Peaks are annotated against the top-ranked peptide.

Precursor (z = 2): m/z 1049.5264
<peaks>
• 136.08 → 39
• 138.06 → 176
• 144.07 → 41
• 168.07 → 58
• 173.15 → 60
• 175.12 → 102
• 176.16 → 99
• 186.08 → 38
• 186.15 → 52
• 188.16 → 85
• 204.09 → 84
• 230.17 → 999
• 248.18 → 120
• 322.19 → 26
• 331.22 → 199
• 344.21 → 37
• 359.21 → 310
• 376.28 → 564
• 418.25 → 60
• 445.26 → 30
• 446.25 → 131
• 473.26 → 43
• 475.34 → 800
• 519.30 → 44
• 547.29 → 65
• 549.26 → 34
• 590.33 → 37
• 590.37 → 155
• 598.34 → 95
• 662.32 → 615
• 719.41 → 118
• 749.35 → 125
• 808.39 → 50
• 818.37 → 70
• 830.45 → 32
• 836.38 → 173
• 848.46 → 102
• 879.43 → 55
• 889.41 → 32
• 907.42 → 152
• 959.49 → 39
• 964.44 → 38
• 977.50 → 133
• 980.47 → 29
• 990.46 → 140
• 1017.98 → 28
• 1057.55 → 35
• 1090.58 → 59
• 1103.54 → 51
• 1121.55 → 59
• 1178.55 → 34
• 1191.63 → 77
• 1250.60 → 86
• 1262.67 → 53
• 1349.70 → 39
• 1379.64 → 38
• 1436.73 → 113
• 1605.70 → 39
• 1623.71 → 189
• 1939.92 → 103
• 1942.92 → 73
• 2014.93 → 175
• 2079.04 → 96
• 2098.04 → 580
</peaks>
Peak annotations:
  376.28 y1 +K[+229.1629]
  475.34 y2 +V
  590.37 y3 +D
  719.41 y4 +E
  848.46 y5 +E
  977.50 y6 +E
  1090.58 y7 +I
  1191.63 y8 +T
  1262.67 y9 +A
  1349.70 y10 +S
  1436.73 y11 +S
  359.21 b1 +[+229.1629]-E
  446.25 b2 +S
  547.29 b3 +T
  662.32 b4 +D
  749.35 b5 +S
  836.38 b6 +S
  907.42 b7 +A
  1121.55 b9 +TI
  1250.60 b10 +E
  1379.64 b11 +E
  1623.71 b13 +ED
  830.45 y5-H2O
  959.49 y6-H2O
  818.37 b6-H2O
  889.41 b7-H2O
  990.46 b8-H2O
  1103.54 b9-H2O
  1605.70 b13-H2O
  331.22 a1
  418.25 a2
  519.30 a3
  808.39 a6
  879.43 a7
  2098.04 precursor
  230.17 whole tag
Candidate: [+229.1629]-ESTDSSATIEEEDVK[+229.1629] (confidence 99%)
Mods: a TMT 6/10/11-plex tag on the N-terminus and a TMT 6/10/11-plex tag on K15
Calculated mass: 2097.0367 Da
Precursor mass error: +0.7 ppm
Share of listed intensity explained: 78%
Backbone bonds with an ion: 14 of 14
Observed mass: 2097.038 Da
Residues whose order the peaks leave open: none

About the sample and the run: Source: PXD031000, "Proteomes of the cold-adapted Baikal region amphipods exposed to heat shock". The protease used was trypsin. Acquisition was done on Q Exactive. Charge deconvolution was applied to those fragments whose charge was readable.